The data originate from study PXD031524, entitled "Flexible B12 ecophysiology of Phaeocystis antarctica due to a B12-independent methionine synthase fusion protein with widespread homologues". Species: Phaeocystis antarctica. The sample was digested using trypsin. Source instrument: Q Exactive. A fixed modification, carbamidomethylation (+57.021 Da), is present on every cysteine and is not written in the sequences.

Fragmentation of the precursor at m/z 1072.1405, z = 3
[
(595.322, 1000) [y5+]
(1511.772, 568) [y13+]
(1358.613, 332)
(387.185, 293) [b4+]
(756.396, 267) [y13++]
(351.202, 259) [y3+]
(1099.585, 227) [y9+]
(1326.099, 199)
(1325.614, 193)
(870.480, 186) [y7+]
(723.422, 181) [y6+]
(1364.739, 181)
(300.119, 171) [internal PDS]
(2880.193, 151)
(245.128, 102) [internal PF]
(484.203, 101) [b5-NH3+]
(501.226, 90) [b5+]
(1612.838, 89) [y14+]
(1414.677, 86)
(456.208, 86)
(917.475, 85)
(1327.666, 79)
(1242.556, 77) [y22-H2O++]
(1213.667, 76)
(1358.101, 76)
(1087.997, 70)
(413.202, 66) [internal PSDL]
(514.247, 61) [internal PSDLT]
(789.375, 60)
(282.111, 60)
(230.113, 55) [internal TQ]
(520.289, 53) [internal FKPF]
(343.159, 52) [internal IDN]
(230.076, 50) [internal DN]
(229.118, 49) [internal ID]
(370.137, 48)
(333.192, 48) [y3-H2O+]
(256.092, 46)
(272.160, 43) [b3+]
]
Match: TGIDNPDSGM[+15.9949]GCYAM[+15.9949]TPSDLTQFKPFFGK
How sure: 0.90
Modifications: oxidation on M10 and oxidation on M15 | Elemental formula: C140H208N34O47S3 | Monoisotopic mass: 3213.4093 Da | Matched intensity: 69% | Cleavages seen: 10 of 28 | Protein: Uncharacterized protein (PANT1444_LOCUS3472, A0A7S0E3T2) | Position in protein: 112-140 | Species: Phaeocystis antarctica | Neutral mass: 3213.400 Da